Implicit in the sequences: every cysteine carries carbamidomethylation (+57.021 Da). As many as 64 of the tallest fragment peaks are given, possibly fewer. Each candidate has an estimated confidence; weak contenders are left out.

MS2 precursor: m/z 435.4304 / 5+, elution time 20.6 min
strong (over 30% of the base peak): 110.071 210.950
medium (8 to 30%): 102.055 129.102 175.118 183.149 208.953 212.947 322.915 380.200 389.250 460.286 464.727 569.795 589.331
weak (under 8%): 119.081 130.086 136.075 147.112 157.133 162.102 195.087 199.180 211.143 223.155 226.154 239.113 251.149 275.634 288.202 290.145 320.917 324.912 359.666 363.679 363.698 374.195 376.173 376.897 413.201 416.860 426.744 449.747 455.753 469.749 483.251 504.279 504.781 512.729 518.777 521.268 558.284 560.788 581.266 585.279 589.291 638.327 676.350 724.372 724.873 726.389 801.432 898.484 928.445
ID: PPKTHVTHHPLSDHEATLR
Confidence in the match: toss-up, 50%
Alternative assignments: PPKTHVTHHPISDHEATLR (toss-up, 50%)
Explained peaks (best match): y1+ = 175.12, y2+ = 288.20, y3+ = 389.25, y4+ = 460.29, y5+ = 589.33, y6+ = 726.39, y6++ = 363.70, y8+ = 928.45, y8++ = 464.73, y9++ = 521.27, y10++ = 569.80, y10+++ = 380.20, y11++ = 638.33, b8+ = 898.48, b8++ = 449.75, b13++ = 724.37, b13+++ = 483.25, y10-H2O++ = 560.79, b10-NH3++ = 558.28, internal-PL-CO = 183.15, internal-PL = 211.14, internal-PK = 226.15, internal-TH = 239.11, internal-THH = 376.17, internal-PLSD = 413.20, immonium E = 102.06, immonium H = 110.07, b13++ M+1 = 724.87

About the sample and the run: Sample: Homo sapiens. Conditions of this sample: method: strong cation exchange fractionation; extract: strong cation exchange peptide fraction; fraction: SCX fraction X. Fragmented using HCD.